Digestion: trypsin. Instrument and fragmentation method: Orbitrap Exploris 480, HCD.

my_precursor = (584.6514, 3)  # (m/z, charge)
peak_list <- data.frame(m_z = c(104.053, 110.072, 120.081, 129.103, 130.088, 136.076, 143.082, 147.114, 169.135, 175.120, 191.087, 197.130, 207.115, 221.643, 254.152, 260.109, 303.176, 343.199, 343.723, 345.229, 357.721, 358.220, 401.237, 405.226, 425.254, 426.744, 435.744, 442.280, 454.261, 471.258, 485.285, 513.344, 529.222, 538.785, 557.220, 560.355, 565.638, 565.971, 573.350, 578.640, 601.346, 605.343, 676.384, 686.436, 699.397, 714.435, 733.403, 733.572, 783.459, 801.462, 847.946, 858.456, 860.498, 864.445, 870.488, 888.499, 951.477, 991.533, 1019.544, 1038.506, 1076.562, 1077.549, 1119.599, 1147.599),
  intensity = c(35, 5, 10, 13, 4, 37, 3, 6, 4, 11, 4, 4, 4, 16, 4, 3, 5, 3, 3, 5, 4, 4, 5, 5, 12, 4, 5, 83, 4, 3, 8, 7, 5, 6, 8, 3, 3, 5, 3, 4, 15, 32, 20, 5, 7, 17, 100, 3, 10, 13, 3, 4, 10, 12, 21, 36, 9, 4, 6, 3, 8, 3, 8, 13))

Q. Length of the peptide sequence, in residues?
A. Length: 16 residues.

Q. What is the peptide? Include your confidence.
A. FTRPVLSSMGAYPAVR
Match confidence: 99%

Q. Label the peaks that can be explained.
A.
175.12 y1
345.23 y3
442.28 y4
221.64 y4(2+)
605.34 y5
303.18 y5(2+)
676.38 y6
733.40 y7
864.45 y8
951.48 y9
1038.51 y10
405.23 b3
601.35 b5
714.44 b6
357.72 b6(2+)
801.46 b7
401.24 b7(2+)
888.50 b8
1019.54 b9
1076.56 b10
538.79 b10(2+)
1147.60 b11
425.25 y4-NH3
783.46 b7-H2O
870.49 b8-H2O
435.74 b8-H2O(2+)
573.35 a5
686.44 a6
860.50 a8
1119.60 a11
169.14 int PV-CO
197.13 int PV
260.11 int MGA
104.05 imm. M
120.08 imm. F
136.08 imm. Y

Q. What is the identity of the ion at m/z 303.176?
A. m/z 303.176 represents y5(2+), namely the last 5 residues (YPAVR), charge 2+.

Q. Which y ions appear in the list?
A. y1, y3, y4, y5, y6, y7, y8, y9 and y10.

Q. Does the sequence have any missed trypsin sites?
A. Missed cleavages: none.

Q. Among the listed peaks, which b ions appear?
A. b3, b5, b6, b7, b8, b9, b10 and b11.